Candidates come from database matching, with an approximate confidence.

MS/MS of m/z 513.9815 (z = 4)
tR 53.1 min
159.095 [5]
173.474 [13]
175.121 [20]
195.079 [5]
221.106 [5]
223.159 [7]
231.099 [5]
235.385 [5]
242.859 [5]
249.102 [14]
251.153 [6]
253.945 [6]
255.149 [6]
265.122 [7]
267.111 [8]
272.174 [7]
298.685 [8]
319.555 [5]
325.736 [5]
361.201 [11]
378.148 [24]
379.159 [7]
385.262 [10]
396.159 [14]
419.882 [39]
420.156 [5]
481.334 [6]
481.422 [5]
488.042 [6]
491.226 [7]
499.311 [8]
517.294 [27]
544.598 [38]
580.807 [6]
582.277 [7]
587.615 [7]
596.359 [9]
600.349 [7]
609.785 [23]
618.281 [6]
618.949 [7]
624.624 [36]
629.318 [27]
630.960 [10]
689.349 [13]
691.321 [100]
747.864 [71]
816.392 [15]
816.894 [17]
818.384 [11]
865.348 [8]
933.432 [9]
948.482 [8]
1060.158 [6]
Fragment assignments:
| m/z | ion |
|---|---|
| 175.121 | y1 |
| 361.201 | y2 |
| 517.294 | y3 |
| 689.349 | y5 |
| 818.384 | y6 |
| 933.432 | y7 |
| 609.785 | y9 2+ |
| 691.321 | y10 2+ |
| 747.864 | y11 2+ |
| 816.392 | y12 2+ |
| 544.598 | y12 3+ |
| 587.615 | y13 3+ |
| 618.281 | b9 2+ |
| 265.122 | a2 |
| 223.159 | int(HL-CO) |
| 249.102 | int(EH-H2O) |
| 251.153 | int(HL) |
| 267.111 | int(EH) |
| 378.148 | int(EEH-H2O) |
| 396.159 | int(EEH) |
| 159.095 | Imm-W |
| 816.894 | y12 2+ 13C |
Match: YEEHLYERDEGDK(+27.99)WR
Confidence in the match: fairly confident
Modified residues: formylation on K13; Calculated mass: 2051.8973 Da; Mass error: -0.2 ppm; Intensity explained: 60%; Backbone bonds with an ion: 11 of 14; Protein match: Glutathione S-transferase class-mu 26 kDa isozyme (P08515); Protein's organism: Schistosoma japonicum; Order not shown by the fragments: Y1-E2, E7-R8, G11-D12

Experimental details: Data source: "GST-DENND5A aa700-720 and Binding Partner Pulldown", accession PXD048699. Biological source: Rattus norvegicus. The sample was digested using trypsin. Tandem mass spectra were obtained on Orbitrap Fusion.